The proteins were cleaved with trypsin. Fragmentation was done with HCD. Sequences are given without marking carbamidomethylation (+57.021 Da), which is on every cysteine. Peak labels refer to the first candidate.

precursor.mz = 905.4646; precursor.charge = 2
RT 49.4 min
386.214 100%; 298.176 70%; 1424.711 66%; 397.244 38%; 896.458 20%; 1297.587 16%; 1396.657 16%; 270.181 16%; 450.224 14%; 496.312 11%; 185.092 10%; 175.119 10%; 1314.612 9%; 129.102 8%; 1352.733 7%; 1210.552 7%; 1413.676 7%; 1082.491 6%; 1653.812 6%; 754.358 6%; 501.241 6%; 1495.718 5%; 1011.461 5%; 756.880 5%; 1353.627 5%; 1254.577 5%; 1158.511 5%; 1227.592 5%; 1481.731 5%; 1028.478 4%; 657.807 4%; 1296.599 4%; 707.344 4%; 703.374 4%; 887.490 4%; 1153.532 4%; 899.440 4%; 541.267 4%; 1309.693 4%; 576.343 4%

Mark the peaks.
175.119 y1
386.214 y4
501.241 y5
899.440 y9
450.224 y9^2
1028.478 y10
1314.612 y14
657.807 y14^2
1413.676 y15
707.344 y15^2
756.880 y16^2
185.092 b2
298.176 b3
397.244 b4
496.312 b5
1309.693 b14
1424.711 b15
1481.731 b16
754.358 y8-NH3
1011.461 y10-NH3
1082.491 y11-NH3
1153.532 y12-NH3
1210.552 y13-NH3
1296.599 y14-H2O
1297.587 y14-NH3
1396.657 y15-NH3
1495.718 y16-NH3
270.181 a3
896.458 precursor-H2O^2

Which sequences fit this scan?
(+42.01)-AALVVSGAAEQGGRDGPGR
Estimated probability: 99%

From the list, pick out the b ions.
b2, b3, b4, b5, b14, b15 and b16.

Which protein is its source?
2-(3-amino-3-carboxypropyl)histidine synthase subunit 1 (DPH1, Q9BZG8), residues 2 to 20.

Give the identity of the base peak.
What appears at m/z 386.214 is y4, namely the last 4 residues (GPGR), charge 1+.